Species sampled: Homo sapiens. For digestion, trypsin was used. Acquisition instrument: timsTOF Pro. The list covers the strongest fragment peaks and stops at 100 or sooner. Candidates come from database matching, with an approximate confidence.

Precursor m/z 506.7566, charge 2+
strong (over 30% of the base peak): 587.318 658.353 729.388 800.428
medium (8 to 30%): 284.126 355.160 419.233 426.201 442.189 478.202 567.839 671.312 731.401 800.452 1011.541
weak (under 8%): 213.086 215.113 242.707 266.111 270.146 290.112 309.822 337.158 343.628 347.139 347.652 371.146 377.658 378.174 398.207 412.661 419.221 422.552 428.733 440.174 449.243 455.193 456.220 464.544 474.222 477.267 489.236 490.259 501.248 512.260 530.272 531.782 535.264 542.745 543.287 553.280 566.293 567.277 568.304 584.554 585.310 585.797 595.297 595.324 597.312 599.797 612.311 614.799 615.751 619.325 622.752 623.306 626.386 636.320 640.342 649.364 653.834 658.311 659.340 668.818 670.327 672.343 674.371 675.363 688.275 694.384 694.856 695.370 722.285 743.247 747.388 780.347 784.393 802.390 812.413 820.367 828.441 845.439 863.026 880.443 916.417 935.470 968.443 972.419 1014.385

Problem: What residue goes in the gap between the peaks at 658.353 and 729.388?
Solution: The distance between the peaks is 71.035, which fits the residue mass of alanine (A), 71.037.

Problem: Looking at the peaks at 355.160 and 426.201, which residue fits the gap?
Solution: Here the gap is 71.041, a match for alanine (A) with its residue mass of 71.037.

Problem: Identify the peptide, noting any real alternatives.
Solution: {"DPAAAPATGNK": 0.99}

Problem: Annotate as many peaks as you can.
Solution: 213.086 b2, 266.111 b3-H2O, 270.146 internal PAT, 284.126 b3, 355.160 b4, 419.221 y4, 426.201 b5, 449.243 y10++, 490.259 y5, 587.318 y6, 640.342 y7-H2O, 658.353 y7, 729.388 y8, 800.428 y9, 880.443 y10-NH3

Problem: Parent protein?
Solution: 2-oxoglutarate dehydrogenase complex component E1 (OGDH, Q02218), residues 989 to 999.

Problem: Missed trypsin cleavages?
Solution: Zero missed sites.